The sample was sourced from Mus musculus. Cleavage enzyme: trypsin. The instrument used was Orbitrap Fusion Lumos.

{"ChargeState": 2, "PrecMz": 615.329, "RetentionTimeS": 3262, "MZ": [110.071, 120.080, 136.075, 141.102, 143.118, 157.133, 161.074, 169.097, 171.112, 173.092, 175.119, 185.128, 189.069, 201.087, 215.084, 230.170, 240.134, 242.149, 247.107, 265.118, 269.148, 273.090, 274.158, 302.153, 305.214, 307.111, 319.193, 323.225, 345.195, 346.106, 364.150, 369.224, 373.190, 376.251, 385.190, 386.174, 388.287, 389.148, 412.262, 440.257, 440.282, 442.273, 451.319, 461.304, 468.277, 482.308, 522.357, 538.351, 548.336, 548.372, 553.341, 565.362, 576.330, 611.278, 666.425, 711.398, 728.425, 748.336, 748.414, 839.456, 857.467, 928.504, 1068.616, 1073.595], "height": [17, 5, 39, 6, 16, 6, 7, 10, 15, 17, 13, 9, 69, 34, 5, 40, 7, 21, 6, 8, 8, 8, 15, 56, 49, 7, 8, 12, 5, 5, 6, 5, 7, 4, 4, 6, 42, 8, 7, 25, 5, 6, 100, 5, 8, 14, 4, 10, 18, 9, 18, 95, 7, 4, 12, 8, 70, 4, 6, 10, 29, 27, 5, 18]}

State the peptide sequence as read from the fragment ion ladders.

The precursor at m/z 615.329, charge 2+, has a neutral mass of 1228.643 Da.

Series: y; read from: C-terminus; start: water plus a proton (19.018):
y1 451.319: +432.301 = K(+304.21)
y2 565.362: +114.043 = N
y3 728.425: +163.063 = Y
y4 857.467: +129.042 = E
y5 928.504: +71.037 = A
Gap between the last y ion and the whole peptide (MH+): 301.15 = a gap, left open

Reading the b ions from the N-terminus, with a proton (1.007) as the start:
b2 189.069: +188.062 = a gap, perhaps G + M, or S + T
b3 302.153: +113.084 = L/I
b4 373.190: +71.037 = A

From these steps alone: [188.062]LAEYNK[TMTpro]. L stands for leucine or isoleucine, which have the same mass.

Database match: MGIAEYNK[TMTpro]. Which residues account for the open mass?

188.062 Da is MG, whose residues add up to 188.062.
Whole peptide: calculated 1228.645 Da, measured 1228.643.

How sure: high, 99%
Peak identities:
- y1+ +K[TMTpro], 451.32
- y2+ +N, 565.36
- y3+ +Y, 728.43
- y4+ +E, 857.47
- y5+ +A, 928.50
- b2+ +MG, 189.07
- b3+ +I, 302.15
- b4+ +A, 373.19
- y2-NH3+, 548.34
- y3-NH3+, 711.40
- y4-H2O+, 839.46
- a2+, 161.07
- a3+, 274.16
- a4+, 345.20
- int(GI-CO), 143.12
- int(IA-CO), 157.13
- int(GI), 171.11
- int(AE-CO), 173.09
- int(IA), 185.13
- int(AE), 201.09
- int(GIA), 242.15
- int(AEY), 364.15
- imm. Y, 136.08
- whole tag, 305.21